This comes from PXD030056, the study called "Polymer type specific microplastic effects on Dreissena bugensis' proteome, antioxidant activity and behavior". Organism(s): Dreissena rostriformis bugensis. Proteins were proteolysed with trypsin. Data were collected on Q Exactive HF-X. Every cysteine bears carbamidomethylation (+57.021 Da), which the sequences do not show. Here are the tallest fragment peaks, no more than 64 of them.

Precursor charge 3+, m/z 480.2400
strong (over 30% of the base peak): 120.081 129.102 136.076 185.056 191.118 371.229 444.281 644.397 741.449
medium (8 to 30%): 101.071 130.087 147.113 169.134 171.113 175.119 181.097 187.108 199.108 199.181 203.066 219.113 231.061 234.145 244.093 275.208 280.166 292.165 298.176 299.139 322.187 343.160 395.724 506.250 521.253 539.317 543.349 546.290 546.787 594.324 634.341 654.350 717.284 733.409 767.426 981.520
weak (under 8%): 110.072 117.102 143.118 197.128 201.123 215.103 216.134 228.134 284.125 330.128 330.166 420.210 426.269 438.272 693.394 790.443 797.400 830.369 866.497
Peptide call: DDVQDVIDTYKK (99%)
Modifications: none
Molecular formula: C62H99N15O24
Bond coverage: 10 of 11
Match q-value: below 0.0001
Precursor neutral mass: 1437.698 Da
Stretches of unproven order: none
Fragment ions: 101.07: Q immonium | 129.10: y1-H2O+ | 130.09: y1-NH3+ | 136.08: Y immonium | 147.11: y1+ | 203.07: a2+ | 231.06: b2+ | 275.21: y2+ | 330.13: b3+ | 330.17: int IDT | 343.16: int DVQ | 438.27: y3+ | 539.32: y4+ | 546.29: y9-H2O++ | 546.79: y9-NH3++ | 654.35: y5+ | 767.43: y6+ | 866.50: y7+ | 981.52: y8+